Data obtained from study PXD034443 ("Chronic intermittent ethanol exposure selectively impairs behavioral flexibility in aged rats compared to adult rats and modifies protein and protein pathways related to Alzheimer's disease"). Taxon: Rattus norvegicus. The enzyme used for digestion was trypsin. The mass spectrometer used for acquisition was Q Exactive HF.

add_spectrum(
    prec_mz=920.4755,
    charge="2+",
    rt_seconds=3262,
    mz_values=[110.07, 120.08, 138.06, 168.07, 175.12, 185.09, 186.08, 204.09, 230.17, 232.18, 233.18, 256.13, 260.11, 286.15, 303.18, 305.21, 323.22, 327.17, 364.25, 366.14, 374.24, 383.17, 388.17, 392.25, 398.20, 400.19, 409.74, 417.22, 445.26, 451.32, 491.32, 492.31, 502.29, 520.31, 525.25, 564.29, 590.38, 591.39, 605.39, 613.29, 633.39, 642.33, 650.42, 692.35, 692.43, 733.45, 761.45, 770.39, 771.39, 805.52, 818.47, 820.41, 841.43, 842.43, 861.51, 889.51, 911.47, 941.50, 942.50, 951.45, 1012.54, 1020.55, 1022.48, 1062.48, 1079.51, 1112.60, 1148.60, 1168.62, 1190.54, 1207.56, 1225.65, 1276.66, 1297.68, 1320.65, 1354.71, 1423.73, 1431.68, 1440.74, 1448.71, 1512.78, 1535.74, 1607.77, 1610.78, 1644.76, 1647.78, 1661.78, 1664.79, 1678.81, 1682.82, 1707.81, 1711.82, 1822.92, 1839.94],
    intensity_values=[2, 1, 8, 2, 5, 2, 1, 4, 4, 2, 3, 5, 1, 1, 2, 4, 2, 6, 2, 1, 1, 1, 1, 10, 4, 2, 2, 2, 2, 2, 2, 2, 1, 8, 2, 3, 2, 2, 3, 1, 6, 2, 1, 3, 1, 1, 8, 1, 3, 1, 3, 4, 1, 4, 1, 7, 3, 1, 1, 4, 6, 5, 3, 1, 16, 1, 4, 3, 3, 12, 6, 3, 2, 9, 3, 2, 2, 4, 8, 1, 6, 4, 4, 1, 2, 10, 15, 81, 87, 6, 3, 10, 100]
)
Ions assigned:
175.12 y1 +R
303.18 y2 +Q
417.22 y3 +N
564.29 y4 +F
692.35 y5 +Q
820.41 y6 +Q
951.45 y7 +M
1022.48 y8 +A
1079.51 y9 +G
1207.56 y10 +Q
1320.65 y11 +L
1448.71 y12 +Q
392.25 b1 +[TMTpro]-S
520.31 b2 +Q
633.39 b3 +L
761.45 b4 +Q
818.47 b5 +G
889.51 b6 +A
1020.55 b7 +M
1148.60 b8 +Q
1276.66 b9 +Q
1423.73 b10 +F
286.15 y2-NH3
400.19 y3-NH3
1062.48 y9-NH3
1190.54 y10-NH3
1431.68 y12-NH3
502.29 b2-H2O
364.25 a1
492.31 a2
605.39 a3
733.45 a4
861.51 a6
911.47 prec-H2O++
1839.94 prec
260.11 int. GAM
388.17 int. MQQ
120.08 immonium F
305.21 whole tag
ID: [TMTpro]-SQLQGAMQQFNQR 99%
Molecular formula: C71[13C]7H127N23[15N]2O24S | Mass error: -1.0 ppm | Explained intensity: 44% | Protein match: E3 ubiquitin-protein ligase (Itch, A0A0G2K9T1) | Organism: Rattus norvegicus | Residues the ladder does not order: none